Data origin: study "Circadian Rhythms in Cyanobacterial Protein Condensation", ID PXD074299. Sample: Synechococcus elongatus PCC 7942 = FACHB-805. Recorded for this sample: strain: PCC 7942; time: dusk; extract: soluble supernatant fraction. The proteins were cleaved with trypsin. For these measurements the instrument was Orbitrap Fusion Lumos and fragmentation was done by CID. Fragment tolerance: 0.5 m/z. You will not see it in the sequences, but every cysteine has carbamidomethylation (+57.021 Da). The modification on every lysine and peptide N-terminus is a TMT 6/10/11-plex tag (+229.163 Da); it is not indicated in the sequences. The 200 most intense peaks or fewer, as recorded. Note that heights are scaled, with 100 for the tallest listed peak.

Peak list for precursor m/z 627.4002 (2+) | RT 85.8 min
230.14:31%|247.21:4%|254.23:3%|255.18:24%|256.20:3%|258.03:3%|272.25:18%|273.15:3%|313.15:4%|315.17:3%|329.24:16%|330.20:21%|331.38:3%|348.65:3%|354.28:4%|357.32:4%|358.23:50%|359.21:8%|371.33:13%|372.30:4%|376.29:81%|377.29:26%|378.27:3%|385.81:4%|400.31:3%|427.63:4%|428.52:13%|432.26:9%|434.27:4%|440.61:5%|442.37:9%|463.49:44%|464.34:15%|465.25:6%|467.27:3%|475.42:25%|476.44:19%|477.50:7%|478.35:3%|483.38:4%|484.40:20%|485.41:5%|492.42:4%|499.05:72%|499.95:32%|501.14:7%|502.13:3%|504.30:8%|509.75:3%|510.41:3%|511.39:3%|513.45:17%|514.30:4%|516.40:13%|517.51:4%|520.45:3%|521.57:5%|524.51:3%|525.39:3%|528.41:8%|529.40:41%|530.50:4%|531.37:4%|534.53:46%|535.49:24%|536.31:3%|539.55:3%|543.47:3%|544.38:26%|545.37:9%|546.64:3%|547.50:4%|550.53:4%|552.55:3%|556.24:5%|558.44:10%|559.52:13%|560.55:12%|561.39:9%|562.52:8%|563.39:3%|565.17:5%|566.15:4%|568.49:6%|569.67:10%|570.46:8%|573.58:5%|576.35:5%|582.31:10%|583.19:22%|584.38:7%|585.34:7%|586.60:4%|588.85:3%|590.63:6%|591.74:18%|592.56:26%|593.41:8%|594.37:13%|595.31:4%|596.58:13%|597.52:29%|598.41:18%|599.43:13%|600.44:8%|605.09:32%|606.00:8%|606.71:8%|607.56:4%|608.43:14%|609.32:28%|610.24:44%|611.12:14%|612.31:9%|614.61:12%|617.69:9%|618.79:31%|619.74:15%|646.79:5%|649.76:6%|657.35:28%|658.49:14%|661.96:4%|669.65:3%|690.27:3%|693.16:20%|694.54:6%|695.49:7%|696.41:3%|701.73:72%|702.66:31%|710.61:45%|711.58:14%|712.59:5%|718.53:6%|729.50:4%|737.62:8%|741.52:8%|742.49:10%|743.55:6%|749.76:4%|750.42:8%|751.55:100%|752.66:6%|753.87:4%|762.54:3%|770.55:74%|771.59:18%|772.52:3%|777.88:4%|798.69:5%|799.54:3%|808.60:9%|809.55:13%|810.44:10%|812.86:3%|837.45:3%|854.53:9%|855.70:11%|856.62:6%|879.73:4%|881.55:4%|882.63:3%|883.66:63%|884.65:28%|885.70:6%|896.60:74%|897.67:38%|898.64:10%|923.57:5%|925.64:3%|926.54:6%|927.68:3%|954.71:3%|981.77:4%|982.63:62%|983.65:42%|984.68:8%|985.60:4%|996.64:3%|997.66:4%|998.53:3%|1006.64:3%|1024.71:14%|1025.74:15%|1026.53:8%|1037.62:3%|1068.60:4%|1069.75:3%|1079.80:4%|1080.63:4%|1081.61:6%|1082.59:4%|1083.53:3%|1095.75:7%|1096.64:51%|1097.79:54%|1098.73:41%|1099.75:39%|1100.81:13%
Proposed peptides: {"QWLLIVPR": "high"}
Chemical formula: C58[13C]4H101N14[15N]O12
Theoretical neutral mass: 1252.7859 Da
Precursor error: -0.0 ppm
Backbone bonds with an ion: 7 of 7
Protein match: 5',5'''-P-1,P-4-tetraphosphate phosphorylase II-like (Synpcc7942_1600, Q31MT9)
Taxon: Synechococcus elongatus
Precursor neutral mass: 1252.786 Da
Order taken from the database: none
What each peak is: 770.55 b(4) | 896.60 y(7) | 883.66 b(5) | 982.63 b(6) | 358.23 b(1) | 710.61 y(6) | 983.65 b(6) iso1 | 897.67 y(7) iso1 | 618.79 parent-H2O^2+ | 597.52 y(5) | 884.65 b(5) iso1 | 657.35 b(3) | 544.38 b(2) | 255.18 y(2)-NH3 | 330.20 a(1) | 484.40 y(4) | 272.25 y(2) | 771.59 b(4) iso1 | 658.49 b(3) iso1 | 711.58 y(6) iso1 | 371.33 y(3) | 516.40 a(2) | 545.37 b(2) iso1 | 359.21 b(1) iso1 | 485.41 y(4) iso1 | 354.28 y(3)-NH3 | 372.30 y(3) iso1 | 1079.80 b(7) | 254.23 y(2)-H2O